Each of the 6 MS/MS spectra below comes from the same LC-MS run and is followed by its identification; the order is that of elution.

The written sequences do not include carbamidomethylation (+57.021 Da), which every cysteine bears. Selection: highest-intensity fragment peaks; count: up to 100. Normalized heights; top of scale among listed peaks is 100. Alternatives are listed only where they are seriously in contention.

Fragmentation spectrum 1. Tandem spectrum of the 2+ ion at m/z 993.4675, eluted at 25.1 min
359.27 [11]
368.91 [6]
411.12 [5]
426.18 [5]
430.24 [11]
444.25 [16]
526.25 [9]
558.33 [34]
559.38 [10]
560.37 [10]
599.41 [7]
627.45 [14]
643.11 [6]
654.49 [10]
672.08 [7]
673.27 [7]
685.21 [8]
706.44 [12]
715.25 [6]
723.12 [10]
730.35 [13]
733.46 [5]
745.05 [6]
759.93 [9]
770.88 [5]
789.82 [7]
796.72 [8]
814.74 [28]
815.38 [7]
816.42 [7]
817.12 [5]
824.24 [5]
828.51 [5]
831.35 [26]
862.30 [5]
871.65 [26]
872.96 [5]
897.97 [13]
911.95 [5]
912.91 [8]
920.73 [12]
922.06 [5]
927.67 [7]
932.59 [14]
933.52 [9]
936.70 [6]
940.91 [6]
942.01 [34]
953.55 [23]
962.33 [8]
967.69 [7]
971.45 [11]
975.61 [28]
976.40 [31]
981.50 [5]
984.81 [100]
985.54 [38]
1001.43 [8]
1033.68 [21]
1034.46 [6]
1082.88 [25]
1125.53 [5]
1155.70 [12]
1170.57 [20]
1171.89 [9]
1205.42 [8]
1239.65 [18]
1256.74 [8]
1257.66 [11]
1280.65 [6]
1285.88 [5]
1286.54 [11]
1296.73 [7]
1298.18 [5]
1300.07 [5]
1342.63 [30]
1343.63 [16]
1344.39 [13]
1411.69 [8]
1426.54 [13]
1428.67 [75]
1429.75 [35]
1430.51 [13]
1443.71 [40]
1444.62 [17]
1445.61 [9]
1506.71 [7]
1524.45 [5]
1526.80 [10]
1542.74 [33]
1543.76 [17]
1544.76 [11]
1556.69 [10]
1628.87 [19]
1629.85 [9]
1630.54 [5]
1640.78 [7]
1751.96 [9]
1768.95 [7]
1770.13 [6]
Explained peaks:
* 359.27 = b3
* 426.18 = y4-H2O
* 430.24 = b4
* 444.25 = y4
* 526.25 = b5-NH3
* 558.33 = y5
* 559.38 = y5 M+1
* 627.45 = b6-NH3
* 672.08 = y13²⁺
* 673.27 = y6
* 730.35 = y7
* 816.42 = b8
* 831.35 = y8
* 932.59 = y9
* 933.52 = y9 M+1
* 953.55 = b9
* 984.81 = prec-H2O²⁺
* 1155.70 = b11
* 1170.57 = y11
* 1239.65 = b12-NH3
* 1256.74 = b12
* 1296.73 = b13-NH3
* 1342.63 = y13
* 1343.63 = y13 M+1
* 1411.69 = b14-NH3
* 1428.67 = b14
* 1429.75 = b14 M+1
* 1443.71 = y14
* 1444.62 = y14 M+1
* 1542.74 = b15
* 1543.76 = b15 M+1
* 1556.69 = y15
* 1768.95 = b17
* 1770.13 = b17 M+1
Best match: NMLALTGDHTTTGDNPEAK
Match confidence: 90%
Alternatives: TEKAQEYMAMDSLEIAR (confidence 5%)
The fragments do not clearly separate these candidates.
Chemical formula: C81H132N24O32S
Mass error: +2.2 ppm
Share of listed intensity explained: 50%
Stretches of unproven order: N1-L3, G7-D8, P16-E17, A18-K19

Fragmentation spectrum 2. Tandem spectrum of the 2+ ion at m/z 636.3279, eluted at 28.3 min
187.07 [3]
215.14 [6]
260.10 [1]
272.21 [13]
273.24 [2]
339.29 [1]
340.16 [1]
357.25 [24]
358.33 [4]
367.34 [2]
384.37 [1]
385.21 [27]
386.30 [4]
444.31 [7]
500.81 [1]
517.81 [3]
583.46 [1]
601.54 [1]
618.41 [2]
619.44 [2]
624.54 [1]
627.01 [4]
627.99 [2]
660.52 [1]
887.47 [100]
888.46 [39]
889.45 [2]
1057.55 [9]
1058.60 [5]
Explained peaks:
* 187.07 = a2
* 215.14 = b2
* 272.21 = b3
* 357.25 = a4
* 385.21 = b4
* 386.30 = b4 M+1
* 444.31 = y7²⁺
* 887.47 = y7
* 888.46 = y7 M+1
* 1057.55 = y9
* 1058.60 = y9 M+1
Best match: TLGIPEEDELR
Match confidence: 90%
Chemical formula: C54H90N14O21
Mass error: +0.6 ppm
Share of listed intensity explained: 88%
Stretches of unproven order: T1-L2, P5-R11

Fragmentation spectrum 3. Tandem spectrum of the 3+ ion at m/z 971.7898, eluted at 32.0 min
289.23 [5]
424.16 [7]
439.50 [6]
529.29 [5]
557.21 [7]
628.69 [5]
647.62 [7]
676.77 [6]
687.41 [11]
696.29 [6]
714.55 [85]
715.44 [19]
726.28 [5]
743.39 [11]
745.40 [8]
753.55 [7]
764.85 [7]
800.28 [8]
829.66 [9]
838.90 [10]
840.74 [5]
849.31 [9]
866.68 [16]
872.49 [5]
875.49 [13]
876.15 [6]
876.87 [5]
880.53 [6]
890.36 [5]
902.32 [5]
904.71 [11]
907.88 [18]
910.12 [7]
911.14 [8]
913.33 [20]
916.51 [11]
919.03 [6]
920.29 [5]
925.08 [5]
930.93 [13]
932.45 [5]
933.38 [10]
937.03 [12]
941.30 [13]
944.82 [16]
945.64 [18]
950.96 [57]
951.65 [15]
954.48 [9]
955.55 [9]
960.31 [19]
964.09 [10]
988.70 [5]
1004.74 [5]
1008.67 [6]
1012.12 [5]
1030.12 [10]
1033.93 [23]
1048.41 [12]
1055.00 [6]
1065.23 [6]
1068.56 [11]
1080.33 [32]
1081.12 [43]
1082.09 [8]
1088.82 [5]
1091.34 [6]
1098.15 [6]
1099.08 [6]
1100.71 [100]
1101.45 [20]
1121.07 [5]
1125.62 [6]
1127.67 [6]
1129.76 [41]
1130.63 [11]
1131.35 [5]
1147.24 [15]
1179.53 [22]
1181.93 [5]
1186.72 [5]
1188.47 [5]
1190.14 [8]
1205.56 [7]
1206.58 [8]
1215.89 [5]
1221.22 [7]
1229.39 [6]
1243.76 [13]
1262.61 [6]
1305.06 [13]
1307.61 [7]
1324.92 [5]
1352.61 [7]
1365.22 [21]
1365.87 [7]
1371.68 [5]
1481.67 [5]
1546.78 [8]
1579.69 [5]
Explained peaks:
* 557.21 = b5
* 714.55 = y6
* 715.44 = y6 M+1
* 829.66 = y7 or y22³⁺
* 916.51 = y8
* 951.65 = b9-H2O
* 964.09 = b17²⁺ or y17-H2O²⁺
* 1080.33 = y19²⁺
* 1100.71 = b10 or b20²⁺
* 1129.76 = y20²⁺
* 1179.53 = y21²⁺
* 1186.72 = y11-H2O
* 1243.76 = y22²⁺
* 1324.92 = b12
* 1365.22 = y24²⁺
Best match: AIDQEVVTLMHSTHM(+15.99)GCASDPESILR
Match confidence: 90%
Alternatives: AIDQEVVTLM(+15.99)HSTHMGCASDPESILR (confidence 10%)
Too few site-determining ions to place the modification firmly.
Chemical formula: C120H197N35O43S3
Mass error: +0.3 ppm
Share of listed intensity explained: 33%
Stretches of unproven order: A1-I2, D3-Q4, T8-S12, T13-A18, S19-D20, P21-R26

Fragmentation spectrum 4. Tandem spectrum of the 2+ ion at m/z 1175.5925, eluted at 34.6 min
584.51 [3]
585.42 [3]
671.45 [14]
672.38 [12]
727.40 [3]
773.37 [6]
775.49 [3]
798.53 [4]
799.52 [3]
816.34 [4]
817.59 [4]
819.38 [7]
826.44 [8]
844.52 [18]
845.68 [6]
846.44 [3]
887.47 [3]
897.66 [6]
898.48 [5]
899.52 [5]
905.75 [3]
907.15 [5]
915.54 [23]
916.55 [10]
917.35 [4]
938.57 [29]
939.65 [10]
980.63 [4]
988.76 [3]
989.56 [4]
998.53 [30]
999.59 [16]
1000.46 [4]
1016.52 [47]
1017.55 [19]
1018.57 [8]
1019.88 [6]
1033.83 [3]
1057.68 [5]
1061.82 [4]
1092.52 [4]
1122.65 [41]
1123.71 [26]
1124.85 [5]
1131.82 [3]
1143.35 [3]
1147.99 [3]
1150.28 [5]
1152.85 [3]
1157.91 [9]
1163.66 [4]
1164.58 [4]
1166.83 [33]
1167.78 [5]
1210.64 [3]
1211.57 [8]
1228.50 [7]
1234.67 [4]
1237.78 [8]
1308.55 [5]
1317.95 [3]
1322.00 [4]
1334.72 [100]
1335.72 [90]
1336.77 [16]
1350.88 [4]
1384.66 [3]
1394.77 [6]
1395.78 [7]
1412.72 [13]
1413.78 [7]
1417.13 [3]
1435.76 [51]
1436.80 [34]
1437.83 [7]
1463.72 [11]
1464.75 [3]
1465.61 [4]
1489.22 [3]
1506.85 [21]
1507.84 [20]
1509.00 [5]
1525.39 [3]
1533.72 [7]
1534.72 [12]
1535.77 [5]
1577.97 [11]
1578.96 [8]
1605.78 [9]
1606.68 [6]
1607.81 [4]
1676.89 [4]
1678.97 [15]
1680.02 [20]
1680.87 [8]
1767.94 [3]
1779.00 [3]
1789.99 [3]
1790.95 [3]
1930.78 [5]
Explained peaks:
* 584.51 = y4
* 671.45 = y5
* 672.38 = b7
* 773.37 = b8
* 826.44 = b9-H2O
* 844.52 = b9
* 845.68 = b9 M+1
* 887.47 = a10
* 897.66 = b10-H2O
* 915.54 = b10
* 916.55 = b10 M+1
* 938.57 = y8
* 939.65 = y8 M+1
* 998.53 = b11-H2O
* 999.59 = b11-H2O M+1
* 1016.52 = b11
* 1017.55 = b11 M+1
* 1122.65 = y10
* 1123.71 = y10 M+1
* 1166.83 = prec-H2O²⁺
* 1210.64 = b13-H2O
* 1237.78 = y11
* 1334.72 = y12
* 1335.72 = y12 M+1
* 1394.77 = b15-H2O
* 1412.72 = b15
* 1413.78 = b15 M+1
* 1435.76 = y13
* 1436.80 = y13 M+1
* 1506.85 = y14
* 1507.84 = y14 M+1
* 1577.97 = y15
* 1578.96 = y15 M+1
* 1678.97 = y16
* 1680.02 = b18
* 1680.87 = b18 M+1
Best match: ALEMAGVTAATPDPSPGISYFVR
Match confidence: 99%
Chemical formula: C105H164N26O33S
Mass error: +1.3 ppm
Share of listed intensity explained: 72%
Stretches of unproven order: A1-V7, P14-S15, P16-I18, Y20-R23

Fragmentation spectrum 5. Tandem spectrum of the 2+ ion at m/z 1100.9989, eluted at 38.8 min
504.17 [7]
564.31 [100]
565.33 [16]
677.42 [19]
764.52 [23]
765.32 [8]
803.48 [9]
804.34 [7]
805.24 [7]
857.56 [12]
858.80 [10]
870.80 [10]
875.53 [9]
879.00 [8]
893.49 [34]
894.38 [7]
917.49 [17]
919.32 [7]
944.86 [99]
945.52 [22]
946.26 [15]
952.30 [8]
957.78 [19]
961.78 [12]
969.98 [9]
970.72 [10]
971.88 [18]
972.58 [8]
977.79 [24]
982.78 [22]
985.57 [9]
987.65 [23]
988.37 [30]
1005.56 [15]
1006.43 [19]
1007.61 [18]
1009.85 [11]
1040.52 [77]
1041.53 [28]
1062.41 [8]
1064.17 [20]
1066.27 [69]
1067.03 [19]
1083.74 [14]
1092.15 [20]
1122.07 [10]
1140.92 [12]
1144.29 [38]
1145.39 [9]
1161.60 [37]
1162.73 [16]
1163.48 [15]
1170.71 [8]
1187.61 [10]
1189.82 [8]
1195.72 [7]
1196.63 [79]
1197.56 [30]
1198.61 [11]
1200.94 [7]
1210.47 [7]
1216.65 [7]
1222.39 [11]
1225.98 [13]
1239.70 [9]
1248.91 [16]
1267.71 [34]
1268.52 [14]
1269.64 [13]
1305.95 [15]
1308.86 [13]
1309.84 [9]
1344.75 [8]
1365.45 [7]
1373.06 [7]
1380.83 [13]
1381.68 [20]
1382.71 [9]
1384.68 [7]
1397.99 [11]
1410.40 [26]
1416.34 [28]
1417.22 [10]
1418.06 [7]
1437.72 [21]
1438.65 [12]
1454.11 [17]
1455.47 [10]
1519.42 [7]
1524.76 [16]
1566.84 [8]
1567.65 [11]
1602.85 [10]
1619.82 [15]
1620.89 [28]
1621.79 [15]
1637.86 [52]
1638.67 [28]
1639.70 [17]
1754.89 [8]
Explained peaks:
* 504.17 = b4
* 564.31 = y4
* 565.33 = y4 M+1
* 677.42 = y5
* 764.52 = y6
* 875.53 = y7-H2O
* 893.49 = y7
* 894.38 = y7 M+1
* 917.49 = b8-NH3
* 988.37 = b9-NH3
* 1005.56 = b9
* 1040.52 = y8
* 1041.53 = y8 M+1
* 1062.41 = b10
* 1092.15 = prec-H2O²⁺
* 1161.60 = b11
* 1162.73 = b11 M+1
* 1196.63 = y10
* 1197.56 = y10 M+1
* 1267.71 = y11
* 1268.52 = y11 M+1
* 1380.83 = y12
* 1437.72 = b13
* 1438.65 = b13 M+1
* 1524.76 = b14
* 1566.84 = y14
* 1619.82 = b15-H2O
* 1637.86 = b15
* 1638.67 = b15 M+1
Best match: EMENMDALAGVFESLPEYR
Match confidence: 99%
Chemical formula: C95H145N23O33S2
Mass error: +0.7 ppm
Share of listed intensity explained: 42%
Stretches of unproven order: E1-N4, D6-A7, P16-R19

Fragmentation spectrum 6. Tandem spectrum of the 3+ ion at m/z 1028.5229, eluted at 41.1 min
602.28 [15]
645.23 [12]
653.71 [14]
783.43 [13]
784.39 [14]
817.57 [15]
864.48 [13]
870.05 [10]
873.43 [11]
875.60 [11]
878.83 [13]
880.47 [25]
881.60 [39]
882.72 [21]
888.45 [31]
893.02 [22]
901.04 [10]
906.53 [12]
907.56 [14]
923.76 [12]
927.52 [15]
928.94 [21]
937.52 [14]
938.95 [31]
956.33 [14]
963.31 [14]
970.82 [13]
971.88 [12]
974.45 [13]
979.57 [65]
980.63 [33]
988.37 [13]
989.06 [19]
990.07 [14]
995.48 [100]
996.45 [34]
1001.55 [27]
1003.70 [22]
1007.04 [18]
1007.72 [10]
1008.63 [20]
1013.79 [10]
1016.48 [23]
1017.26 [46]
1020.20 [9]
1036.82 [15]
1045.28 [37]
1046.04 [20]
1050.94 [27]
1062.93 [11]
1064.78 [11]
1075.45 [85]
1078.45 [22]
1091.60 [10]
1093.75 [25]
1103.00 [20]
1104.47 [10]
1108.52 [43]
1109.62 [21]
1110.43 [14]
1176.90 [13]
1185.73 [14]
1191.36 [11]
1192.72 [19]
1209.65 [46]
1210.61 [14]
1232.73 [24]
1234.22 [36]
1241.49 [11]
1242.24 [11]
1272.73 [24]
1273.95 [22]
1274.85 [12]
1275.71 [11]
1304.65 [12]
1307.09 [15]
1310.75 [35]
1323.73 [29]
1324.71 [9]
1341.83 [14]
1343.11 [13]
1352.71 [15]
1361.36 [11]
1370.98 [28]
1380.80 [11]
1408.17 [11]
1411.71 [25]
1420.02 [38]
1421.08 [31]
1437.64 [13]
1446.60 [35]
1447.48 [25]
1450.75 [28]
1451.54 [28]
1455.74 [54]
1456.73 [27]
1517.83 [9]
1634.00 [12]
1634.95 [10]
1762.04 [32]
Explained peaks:
* 602.28 = y5
* 817.57 = y14²⁺
* 880.47 = y7
* 881.60 = y16²⁺
* 979.57 = b18-H2O²⁺ or y18-H2O²⁺
* 995.48 = y8 or b8
* 1045.28 = y19²⁺ or b19²⁺
* 1093.75 = b20-H2O²⁺
* 1108.52 = y9 or b9
* 1209.65 = y10 or b10
* 1304.65 = b11-H2O
* 1310.75 = y11
* 1361.36 = b24-H2O²⁺
* 1420.02 = b25²⁺
* 1450.75 = b13
* 1762.04 = y16
Best match: KFENDFDVLTIGAPLLTTIDDYEQVAR
Match confidence: 90%
Chemical formula: C139H215N33O46
Mass error: -1.0 ppm
Share of listed intensity explained: 26%
Stretches of unproven order: K1-I11, G12-A13, P14-L16, T17-D20, D21-Y22, E23-V25, A26-R27

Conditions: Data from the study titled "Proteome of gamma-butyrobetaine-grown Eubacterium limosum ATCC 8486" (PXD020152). This sample is of Eubacterium limosum origin. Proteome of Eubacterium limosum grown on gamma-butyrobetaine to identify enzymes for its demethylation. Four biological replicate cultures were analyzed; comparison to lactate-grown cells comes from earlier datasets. Sample conditions: strain: ATCC 8486; genome: CP019962.1; material: cells; treatment: gamma-butyrobetaine as growth substrate; dose: 50 mM; medium: defined anaerobic low salt medium. The digestion used trypsin. The instrument used was Orbitrap Fusion. Fragments were measured at unit resolution, so match them within 0.5 m/z.